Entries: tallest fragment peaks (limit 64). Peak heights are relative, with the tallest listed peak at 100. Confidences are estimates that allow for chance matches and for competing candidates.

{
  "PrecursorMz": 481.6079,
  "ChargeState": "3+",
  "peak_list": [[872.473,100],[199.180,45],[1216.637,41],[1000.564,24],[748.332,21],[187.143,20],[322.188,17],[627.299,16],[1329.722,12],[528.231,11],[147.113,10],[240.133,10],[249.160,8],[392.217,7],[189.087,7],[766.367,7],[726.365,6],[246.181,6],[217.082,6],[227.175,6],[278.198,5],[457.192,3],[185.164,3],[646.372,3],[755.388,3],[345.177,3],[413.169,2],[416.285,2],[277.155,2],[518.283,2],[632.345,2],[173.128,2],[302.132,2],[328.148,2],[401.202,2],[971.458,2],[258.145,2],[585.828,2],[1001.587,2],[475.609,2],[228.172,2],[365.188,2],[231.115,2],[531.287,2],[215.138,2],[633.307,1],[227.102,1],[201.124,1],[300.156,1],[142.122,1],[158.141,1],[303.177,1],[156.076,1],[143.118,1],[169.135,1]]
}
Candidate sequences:
1. LISEKPETEAVVK - very high
PTMs: none; Molecular formula: C64H111N15O22; Precursor error: -0.7 ppm; Backbone bonds with an ion: 9 of 12; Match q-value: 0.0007; Protein: Spectrin beta chain, non-erythrocytic 1 (SPTBN1, Q01082); Location: 1340-1352; Neutral mass: 1441.802 Da; Cleavage: one end was not made by the enzyme; Order taken from the database: S3-E4, P6-E7, T8-E9
Identified fragments:
147.113 y1
246.181 y2
173.128 y3(2+)
416.285 y4
646.372 y6
872.473 y8
1000.564 y9
1216.637 y11
1329.722 y12
227.175 b2
228.172 y2-H2O
199.180 a2
189.087 internal SE-CO
201.124 internal IS
217.082 internal SE
227.102 internal PE
240.133 internal EK-H2O
258.145 internal EK
300.156 internal EAV
302.132 internal TEA
328.148 internal PET
345.177 internal SEK
401.202 internal TEAV
457.192 internal PETE
528.231 internal PETEA
627.299 internal PETEAV

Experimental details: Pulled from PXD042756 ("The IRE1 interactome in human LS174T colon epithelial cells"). Derived from Homo sapiens. Experimental condition: strain: LS174T; material: colon epithelial cell line. Digestion enzyme: trypsin. Instrument = Q Exactive. Note that fragments of known charge are reported as if singly charged.